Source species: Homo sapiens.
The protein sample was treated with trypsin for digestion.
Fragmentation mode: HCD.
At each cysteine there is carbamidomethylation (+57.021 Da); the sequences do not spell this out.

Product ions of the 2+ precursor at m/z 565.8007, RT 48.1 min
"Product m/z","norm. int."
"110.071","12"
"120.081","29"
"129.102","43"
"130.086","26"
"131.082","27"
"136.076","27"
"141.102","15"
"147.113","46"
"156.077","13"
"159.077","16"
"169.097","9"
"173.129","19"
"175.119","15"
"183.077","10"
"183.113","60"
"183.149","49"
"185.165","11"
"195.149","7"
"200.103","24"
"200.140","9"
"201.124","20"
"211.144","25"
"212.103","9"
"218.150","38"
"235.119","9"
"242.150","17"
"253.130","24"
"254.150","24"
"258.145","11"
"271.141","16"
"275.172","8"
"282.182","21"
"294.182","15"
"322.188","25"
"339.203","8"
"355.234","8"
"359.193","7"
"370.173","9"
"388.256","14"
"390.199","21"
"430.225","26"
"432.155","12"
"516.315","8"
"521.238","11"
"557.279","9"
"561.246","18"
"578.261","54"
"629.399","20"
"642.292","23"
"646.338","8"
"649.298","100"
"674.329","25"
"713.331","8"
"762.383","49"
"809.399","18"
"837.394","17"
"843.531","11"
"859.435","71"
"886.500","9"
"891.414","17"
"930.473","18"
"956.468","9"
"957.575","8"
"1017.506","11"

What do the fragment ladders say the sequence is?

With a charge of 2+, the precursor at m/z 565.8007 amounts to 1129.587 Da as a neutral molecule.

y ions read from the C-terminal end; the starting point is water plus a proton (19.018):
y1 147.113: +128.095 = K
y2 218.150: +71.037 = A
y4 390.199: +172.049 = a mass that would fit D + G
y5 521.238: +131.039 = M
y6 578.261: +57.023 = G
y7 649.298: +71.037 = A
y8 762.383: +113.085 = L/I
y9 859.435: +97.052 = P
y10 930.473: +71.038 = A
y11 1017.506: +87.033 = S
What is left from the last y ion to MH+: 113.09 = L/I

From these steps alone: LSAPLAGM[172.049]AK. L is written for L/I.

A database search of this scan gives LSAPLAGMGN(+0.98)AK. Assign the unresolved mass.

The gap of 172.049 is GN(+0.98), calculated 172.048.
Its calculated mass is 1129.580 Da, and the precursor gives 1129.587.

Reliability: very high, 99%
Fragment ions: 129.102 = y1-H2O; 130.086 = y1-NH3; 131.082 = internal SA-CO; 141.102 = internal AP-CO; 147.113 = y1; 159.077 = internal SA; 169.097 = internal AP; 173.129 = a2; 183.113 = b2-H2O; 183.149 = internal PL-CO; 200.140 = y2-H2O; 201.124 = b2; 211.144 = internal PL; 218.150 = y2; 242.150 = internal LAG; 254.150 = b3-H2O; 282.182 = internal APL; 339.203 = internal PLAG; 390.199 = y4; 430.225 = y9++; 521.238 = y5; 557.279 = parent-NH3++; 578.261 = y6; 649.298 = y7; 762.383 = y8; 859.435 = y9; 930.473 = y10; 1017.506 = y11